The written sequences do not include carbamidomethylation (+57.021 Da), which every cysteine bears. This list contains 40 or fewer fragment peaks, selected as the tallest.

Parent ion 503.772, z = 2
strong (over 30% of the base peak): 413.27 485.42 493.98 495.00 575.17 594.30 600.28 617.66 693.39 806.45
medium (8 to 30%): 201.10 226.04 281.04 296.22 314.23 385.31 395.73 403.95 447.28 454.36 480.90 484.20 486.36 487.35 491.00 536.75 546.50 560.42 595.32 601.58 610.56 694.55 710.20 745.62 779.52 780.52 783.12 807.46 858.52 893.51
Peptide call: ISLVFYQH
Confidence: 0.75
Close rivals: LSLVFYQH 0.25
These differ only by I and L, which have the same mass.
Labelled peaks (first sequence):
447.28	y3
594.30	y4
693.39	y5
806.45	y6
403.95	y6 2+
893.51	y7
201.10	b2
314.23	b3
413.27	b4
560.42	b5
296.22	b3-H2O
385.31	a4
595.32	y4 M+1
694.55	y5 M+1
807.46	y6 M+1

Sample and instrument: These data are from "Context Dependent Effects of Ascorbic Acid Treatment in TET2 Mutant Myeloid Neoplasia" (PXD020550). The sample analysed here came from Homo sapiens. Digestion of the proteins employed trypsin. Acquisition details: instrument LTQ Orbitrap Elite, fragmentation CID. Low-resolution MS/MS; allow 0.5 m/z on fragment masses.